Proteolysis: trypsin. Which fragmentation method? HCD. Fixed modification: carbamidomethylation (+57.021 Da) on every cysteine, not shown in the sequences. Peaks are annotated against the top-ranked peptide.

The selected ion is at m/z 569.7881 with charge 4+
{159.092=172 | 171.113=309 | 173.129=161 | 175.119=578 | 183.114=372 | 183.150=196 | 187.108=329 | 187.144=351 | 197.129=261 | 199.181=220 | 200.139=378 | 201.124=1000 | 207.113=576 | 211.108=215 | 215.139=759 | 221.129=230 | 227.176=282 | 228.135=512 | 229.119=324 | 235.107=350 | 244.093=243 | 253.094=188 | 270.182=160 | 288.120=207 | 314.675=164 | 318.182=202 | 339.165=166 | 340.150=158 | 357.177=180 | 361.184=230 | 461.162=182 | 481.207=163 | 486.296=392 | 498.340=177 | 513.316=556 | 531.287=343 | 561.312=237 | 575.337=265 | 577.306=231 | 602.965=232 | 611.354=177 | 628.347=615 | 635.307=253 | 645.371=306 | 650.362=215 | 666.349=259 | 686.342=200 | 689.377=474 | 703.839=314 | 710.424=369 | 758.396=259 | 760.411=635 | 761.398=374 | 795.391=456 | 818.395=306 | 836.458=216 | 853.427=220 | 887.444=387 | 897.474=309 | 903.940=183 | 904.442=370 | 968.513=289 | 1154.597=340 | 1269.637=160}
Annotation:
- 175.119: y1 +R
- 575.337: y5
- 689.377: y6 +N
- 760.411: y7 +A
- 897.474: y8 +H
- 968.513: y9 +A
- 1154.597: y10 +W
- 1269.637: y11 +D
- 635.307: y11++
- 703.839: y12++ +H
- 853.427: y15++ +ADL
- 903.940: y16++ +T
- 602.965: y16+++
- 228.135: b2 +LN
- 357.177: b3 +E
- 211.108: b2-NH3
- 339.165: b3-H2O
- 340.150: b3-NH3
- 200.139: a2
- 270.182: int. GLV
- 288.120: int. TAD
- 481.207: int. DLHD
- 159.092: immonium W
- 904.442: y16++ iso1
ID: LNELTADLHDWAHANGLVMR
Conf.: 99%
Other contenders: nothing close
Calculated monoisotopic mass: 2275.1168 Da
Explained intensity: 35%
Bonds covered: 13 of 19
Precursor neutral mass: 2275.123 Da
Stretches of unproven order: L1-N2, A6-L8, G16-M19